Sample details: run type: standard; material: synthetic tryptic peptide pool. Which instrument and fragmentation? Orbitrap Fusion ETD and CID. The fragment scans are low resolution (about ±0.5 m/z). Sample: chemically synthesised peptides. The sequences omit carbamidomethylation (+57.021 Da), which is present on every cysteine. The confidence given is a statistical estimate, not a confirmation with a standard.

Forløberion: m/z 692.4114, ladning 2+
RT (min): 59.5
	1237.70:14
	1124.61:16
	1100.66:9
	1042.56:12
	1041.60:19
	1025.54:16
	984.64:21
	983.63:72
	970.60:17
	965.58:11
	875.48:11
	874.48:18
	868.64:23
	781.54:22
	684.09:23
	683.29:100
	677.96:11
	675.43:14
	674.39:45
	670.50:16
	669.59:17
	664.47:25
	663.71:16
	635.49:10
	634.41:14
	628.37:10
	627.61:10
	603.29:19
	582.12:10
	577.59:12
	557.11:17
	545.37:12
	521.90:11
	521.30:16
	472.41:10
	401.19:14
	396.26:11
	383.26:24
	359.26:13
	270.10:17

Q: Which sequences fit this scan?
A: (ac)-SASLDSPVLLVIK, probability 0.90

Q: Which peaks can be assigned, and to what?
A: 270.10 -> b3-H2O+, 359.26 -> y3+, 383.26 -> b4-H2O+, 401.19 -> b4+, 472.41 -> y4+, 603.29 -> b6+, 683.29 -> precursor-H2O++, 781.54 -> y7+, 868.64 -> y8+, 965.58 -> y9-H2O+, 983.63 -> y9+, 984.64 -> y9+ isotope, 1025.54 -> b10+, 1124.61 -> b11+, 1237.70 -> b12+

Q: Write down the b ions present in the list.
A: b4, b6, b10, b11 and b12.

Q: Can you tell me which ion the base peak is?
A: The ion precursor-H2O++ gives the peak at m/z 683.29; it corresponds to the whole peptide after loss of water.

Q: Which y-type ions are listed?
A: y3, y4, y7, y8 and y9.

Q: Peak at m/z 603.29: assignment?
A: That's b6+ at m/z 603.29, in other words the first 6 residues (SASLDS), charge 1+.